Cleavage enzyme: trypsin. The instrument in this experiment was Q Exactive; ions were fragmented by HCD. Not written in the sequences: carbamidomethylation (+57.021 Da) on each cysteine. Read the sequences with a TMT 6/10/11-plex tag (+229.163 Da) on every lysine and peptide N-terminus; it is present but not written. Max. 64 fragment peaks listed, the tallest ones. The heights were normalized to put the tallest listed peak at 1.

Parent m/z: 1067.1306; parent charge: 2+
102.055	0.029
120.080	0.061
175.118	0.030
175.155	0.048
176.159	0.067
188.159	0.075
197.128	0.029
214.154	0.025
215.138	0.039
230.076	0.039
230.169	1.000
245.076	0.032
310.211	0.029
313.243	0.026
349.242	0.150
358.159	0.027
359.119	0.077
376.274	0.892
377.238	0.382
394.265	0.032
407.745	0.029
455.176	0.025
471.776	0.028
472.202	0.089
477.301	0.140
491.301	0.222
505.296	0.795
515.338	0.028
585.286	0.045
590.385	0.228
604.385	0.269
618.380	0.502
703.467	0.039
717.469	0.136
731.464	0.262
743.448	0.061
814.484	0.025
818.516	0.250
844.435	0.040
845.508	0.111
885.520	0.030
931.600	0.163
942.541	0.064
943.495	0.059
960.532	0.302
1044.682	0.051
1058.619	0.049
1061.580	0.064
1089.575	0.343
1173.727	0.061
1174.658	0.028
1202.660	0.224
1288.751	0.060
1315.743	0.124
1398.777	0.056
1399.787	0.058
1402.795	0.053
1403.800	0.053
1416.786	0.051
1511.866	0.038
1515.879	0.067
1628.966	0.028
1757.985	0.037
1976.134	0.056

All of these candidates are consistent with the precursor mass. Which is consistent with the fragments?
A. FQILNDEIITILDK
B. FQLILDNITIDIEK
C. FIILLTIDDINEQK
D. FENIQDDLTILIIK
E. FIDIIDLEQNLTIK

The answer is FQILNDEIITILDK, option A. Matched b and y fragment ions: 23 for A, 9 for B, 3 for C, 4 for D and 3 for E.

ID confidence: firm
What each peak is: 376.274 -> y1, 491.301 -> y2, 604.385 -> y3, 717.469 -> y4, 818.516 -> y5, 931.600 -> y6, 1044.682 -> y7, 1173.727 -> y8, 1288.751 -> y9, 1402.795 -> y10, 1515.879 -> y11, 1628.966 -> y12, 377.238 -> b1, 505.296 -> b2, 618.380 -> b3, 731.464 -> b4, 845.508 -> b5, 960.532 -> b6, 1089.575 -> b7, 1202.660 -> b8, 1315.743 -> b9, 1416.786 -> b10, 1757.985 -> b13, 1398.777 -> b10-18, 1511.866 -> b11-18, 349.242 -> a1, 477.301 -> a2, 590.385 -> a3, 703.467 -> a4, 1061.580 -> a7, 1174.658 -> a8, 1058.619 -> prec-17^2, 197.128 -> IT-18 internal, 215.138 -> IT internal, 230.076 -> ND internal, 245.076 -> DE internal, 358.159 -> DEI internal, 359.119 -> NDE internal, 472.202 -> LNDE internal, 102.055 -> imm E, 120.080 -> imm F, 230.169 -> cleaved tag, 1399.787 -> b10-18 13C, 1403.800 -> y10 13C